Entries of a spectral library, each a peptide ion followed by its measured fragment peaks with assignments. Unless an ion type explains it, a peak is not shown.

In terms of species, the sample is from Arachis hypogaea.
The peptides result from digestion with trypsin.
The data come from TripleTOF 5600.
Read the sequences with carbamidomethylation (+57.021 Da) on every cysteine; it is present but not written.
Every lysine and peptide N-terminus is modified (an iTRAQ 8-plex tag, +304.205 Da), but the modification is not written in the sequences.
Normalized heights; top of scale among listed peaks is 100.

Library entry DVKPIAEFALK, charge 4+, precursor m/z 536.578
305.210 20 tag ion
420.236 45 b1
451.313 73 y1
519.308 16 b2
564.396 8 y2
635.426 18 y3
754.943 10 b8(2+)
782.493 7 y4
933.583 4 b3-H2O
951.601 100 b3
1048.663 6 b4
1161.730 17 b5
1232.757 16 b6
1361.804 48 b7
1579.938 6 b9
Probability: 99%

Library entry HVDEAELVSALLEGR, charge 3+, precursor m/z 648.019
110.072 22 immonium H
158.094 10 y1-NH3
159.078 6 int SA
175.120 13 y1
215.110 10 y2-NH3
215.137 9 int EL-CO
232.141 29 y2
243.134 9 int EL
245.078 8 int DE
258.147 5 int VSA
272.161 17 int SAL
305.210 14 tag ion
316.114 9 int DEA
344.147 5 int VDE
361.181 9 y3
414.274 20 a1
442.272 56 b1
474.270 18 y4
493.246 32 b6(2+)
587.347 21 y5
656.366 37 b3
658.383 15 y6
745.422 100 y7
757.413 8 a4
785.408 40 b4
844.500 37 y8
856.438 28 b5
957.561 13 y9
985.492 37 b6
1086.635 7 y10
1098.568 13 b7
Probability: 99%

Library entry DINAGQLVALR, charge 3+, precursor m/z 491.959
101.071 6 immonium Q
158.095 11 y1-NH3
175.120 23 y1
271.178 16 y2-NH3
288.196 6 y2
342.209 6 y3-NH3
359.236 20 y3
420.237 100 b1
458.309 28 y4
505.319 9 a2
533.314 20 b2
571.394 30 y5
619.372 6 a3
647.365 6 b3
682.422 8 y6-NH3
690.405 5 a4
699.441 12 y6
718.389 6 b4
756.464 14 y7
775.414 7 b5
Probability: 99%